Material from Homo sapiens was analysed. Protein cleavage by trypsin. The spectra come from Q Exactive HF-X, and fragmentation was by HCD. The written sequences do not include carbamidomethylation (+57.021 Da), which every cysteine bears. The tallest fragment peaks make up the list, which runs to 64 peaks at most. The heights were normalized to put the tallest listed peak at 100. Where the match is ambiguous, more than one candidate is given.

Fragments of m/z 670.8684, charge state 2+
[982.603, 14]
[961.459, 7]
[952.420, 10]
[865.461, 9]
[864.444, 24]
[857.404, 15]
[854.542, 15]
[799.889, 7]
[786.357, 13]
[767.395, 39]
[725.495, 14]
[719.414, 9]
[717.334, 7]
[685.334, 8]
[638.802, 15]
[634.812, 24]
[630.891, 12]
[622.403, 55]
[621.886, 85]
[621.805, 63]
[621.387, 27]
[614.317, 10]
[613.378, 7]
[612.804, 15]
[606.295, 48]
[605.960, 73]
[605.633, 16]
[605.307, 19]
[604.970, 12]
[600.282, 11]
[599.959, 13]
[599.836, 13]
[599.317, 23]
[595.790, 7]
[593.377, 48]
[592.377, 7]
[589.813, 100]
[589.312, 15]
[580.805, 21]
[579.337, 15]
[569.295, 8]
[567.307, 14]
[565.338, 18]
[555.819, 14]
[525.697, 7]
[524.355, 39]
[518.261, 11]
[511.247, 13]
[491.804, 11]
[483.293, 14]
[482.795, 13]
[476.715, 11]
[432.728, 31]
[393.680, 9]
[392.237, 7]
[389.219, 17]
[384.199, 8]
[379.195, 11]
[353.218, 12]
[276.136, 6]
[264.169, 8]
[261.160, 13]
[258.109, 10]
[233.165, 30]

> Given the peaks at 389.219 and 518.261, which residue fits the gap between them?
A difference of 129.042 is observed; it matches glutamate (E), residue mass 129.043.

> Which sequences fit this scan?
- LFQEK[Label:2H(4)]S[Phospho]PNR[Label:13C(6)]K[Label:2H(4)], probability 99%

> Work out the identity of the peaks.
233.165 -> a2, 261.160 -> b2, 389.219 -> b3, 491.804 -> y8-98(2+), 518.261 -> b4, 524.355 -> y4, 565.338 -> y9-98(2+), 593.377 -> y5-98, 621.886 -> precursor-98(2+), 725.495 -> y6-98, 854.542 -> y7-98, 982.603 -> y8-98

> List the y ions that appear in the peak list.
y4.

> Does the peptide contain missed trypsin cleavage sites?
It has none.